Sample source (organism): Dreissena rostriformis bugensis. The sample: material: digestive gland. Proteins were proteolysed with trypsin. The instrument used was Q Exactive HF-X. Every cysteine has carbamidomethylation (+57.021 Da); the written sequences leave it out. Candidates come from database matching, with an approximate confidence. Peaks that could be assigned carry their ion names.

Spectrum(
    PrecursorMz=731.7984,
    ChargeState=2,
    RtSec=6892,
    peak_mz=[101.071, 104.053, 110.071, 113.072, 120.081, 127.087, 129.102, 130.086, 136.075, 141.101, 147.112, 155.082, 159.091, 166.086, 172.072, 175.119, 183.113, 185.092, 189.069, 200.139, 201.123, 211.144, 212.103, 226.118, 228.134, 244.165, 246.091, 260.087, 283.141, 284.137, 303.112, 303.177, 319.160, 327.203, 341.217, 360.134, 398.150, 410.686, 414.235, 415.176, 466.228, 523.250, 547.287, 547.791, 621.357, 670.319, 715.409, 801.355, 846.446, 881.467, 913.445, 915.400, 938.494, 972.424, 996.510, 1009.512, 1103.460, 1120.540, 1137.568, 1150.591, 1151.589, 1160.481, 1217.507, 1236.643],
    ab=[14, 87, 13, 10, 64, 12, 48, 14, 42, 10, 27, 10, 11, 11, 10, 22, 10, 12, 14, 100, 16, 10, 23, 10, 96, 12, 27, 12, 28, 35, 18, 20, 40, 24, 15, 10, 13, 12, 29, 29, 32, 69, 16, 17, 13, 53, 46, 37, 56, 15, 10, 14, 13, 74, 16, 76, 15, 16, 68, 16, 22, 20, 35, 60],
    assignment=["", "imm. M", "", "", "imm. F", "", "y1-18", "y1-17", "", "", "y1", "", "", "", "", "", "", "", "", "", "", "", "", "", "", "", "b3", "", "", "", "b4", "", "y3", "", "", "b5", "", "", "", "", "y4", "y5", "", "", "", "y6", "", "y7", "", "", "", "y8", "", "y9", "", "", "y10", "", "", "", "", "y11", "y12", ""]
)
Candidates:
1) GGMGGMGNMFGFGDK (99%)
Calculated mass: 1461.5839 Da; Error: -1.1 ppm; Matched intensity: 37%; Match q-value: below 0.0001; Protein match: Signal recognition particle 54 kDa protein (DPMN_087353, A0A9D4QW16); Measured neutral mass: 1461.582 Da; Stretches of unproven order: G1-M3, G13-D14